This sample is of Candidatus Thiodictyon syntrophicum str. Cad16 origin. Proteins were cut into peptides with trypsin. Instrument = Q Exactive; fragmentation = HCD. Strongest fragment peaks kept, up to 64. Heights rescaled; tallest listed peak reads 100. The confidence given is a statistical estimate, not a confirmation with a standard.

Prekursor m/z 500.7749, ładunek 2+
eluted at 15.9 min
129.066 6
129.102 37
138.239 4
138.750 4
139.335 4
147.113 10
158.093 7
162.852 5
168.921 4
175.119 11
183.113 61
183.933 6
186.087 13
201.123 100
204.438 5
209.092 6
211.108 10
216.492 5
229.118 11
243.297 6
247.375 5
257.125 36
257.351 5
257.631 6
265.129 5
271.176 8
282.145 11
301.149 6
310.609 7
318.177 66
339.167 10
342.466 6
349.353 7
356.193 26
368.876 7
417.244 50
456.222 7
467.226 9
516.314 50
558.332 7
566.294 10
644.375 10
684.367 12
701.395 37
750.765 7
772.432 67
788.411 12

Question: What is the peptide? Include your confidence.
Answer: EVAGQVVGNK [very strong]

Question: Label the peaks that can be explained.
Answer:
147.113: y1
318.177: y3
417.244: y4
516.314: y5
644.375: y6
701.395: y7
772.432: y8
229.118: b2
129.102: y1-H2O
301.149: y3-NH3
684.367: y7-NH3
211.108: b2-H2O
282.145: b3-H2O
339.167: b4-H2O
467.226: b5-H2O
566.294: b6-H2O
201.123: a2
129.066: int AG
158.093: int GQ-CO
186.087: int GQ
257.125: int AGQ
356.193: int VAGQ